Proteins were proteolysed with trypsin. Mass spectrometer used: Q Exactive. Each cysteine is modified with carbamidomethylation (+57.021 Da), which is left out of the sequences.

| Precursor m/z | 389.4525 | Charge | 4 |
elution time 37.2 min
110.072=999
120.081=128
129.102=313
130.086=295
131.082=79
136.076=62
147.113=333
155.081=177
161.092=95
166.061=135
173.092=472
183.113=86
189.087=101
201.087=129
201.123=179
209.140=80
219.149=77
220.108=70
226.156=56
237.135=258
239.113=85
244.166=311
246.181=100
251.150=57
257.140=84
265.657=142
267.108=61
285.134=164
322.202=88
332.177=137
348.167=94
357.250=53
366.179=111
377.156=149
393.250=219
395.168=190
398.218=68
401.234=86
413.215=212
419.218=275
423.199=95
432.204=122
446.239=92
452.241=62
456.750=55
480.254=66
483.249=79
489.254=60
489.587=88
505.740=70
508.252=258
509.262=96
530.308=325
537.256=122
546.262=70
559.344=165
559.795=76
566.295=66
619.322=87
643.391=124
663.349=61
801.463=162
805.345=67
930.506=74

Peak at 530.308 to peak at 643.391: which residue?
The residue mass of leucine or isoleucine (L/I) is 113.084, which matches the gap of 113.083.

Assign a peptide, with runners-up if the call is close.
AEVHTSEGTLHFVK
Confidence in the match: very high

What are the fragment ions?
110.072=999 H immonium
120.081=128 F immonium
129.102=313 y1-H2O
130.086=295 y1-NH3
131.082=79 n/a
136.076=62 n/a
147.113=333 y1
155.081=177 n/a
161.092=95 internal TS-CO
166.061=135 n/a
173.092=472 a2
183.113=86 n/a
189.087=101 internal TS
201.087=129 b2
201.123=179 n/a
209.140=80 internal VH-CO
219.149=77 n/a
220.108=70 n/a
226.156=56 n/a
237.135=258 internal VH
239.113=85 internal HT
244.166=311 n/a
246.181=100 y2
251.150=57 internal LH
257.140=84 internal HF-CO
265.657=142 y4²⁺
267.108=61 n/a
285.134=164 internal HF
322.202=88 y5²⁺
332.177=137 n/a
348.167=94 internal EVH-H2O
357.250=53 n/a
366.179=111 internal EVH
377.156=149 n/a
393.250=219 y3
395.168=190 n/a
398.218=68 internal LHF
401.234=86 y7²⁺
413.215=212 n/a
419.218=275 y11³⁺
423.199=95 n/a
432.204=122 n/a
446.239=92 n/a
452.241=62 y12³⁺
456.750=55 y8-H2O²⁺
480.254=66 n/a
483.249=79 n/a
489.254=60 n/a
489.587=88 n/a
505.740=70 n/a
508.252=258 n/a
509.262=96 n/a
530.308=325 y4
537.256=122 n/a
546.262=70 n/a
559.344=165 n/a
559.795=76 y10²⁺
566.295=66 n/a
619.322=87 y11-H2O²⁺
643.391=124 y5
663.349=61 n/a
801.463=162 y7
805.345=67 n/a
930.506=74 y8
Looks chimeric with: HEQIVTTLPK, 3+, precursor 389.22. Ions: y2 244.17, b2 267.11, y3 357.25, b3 395.17, b4 508.25, y5 559.34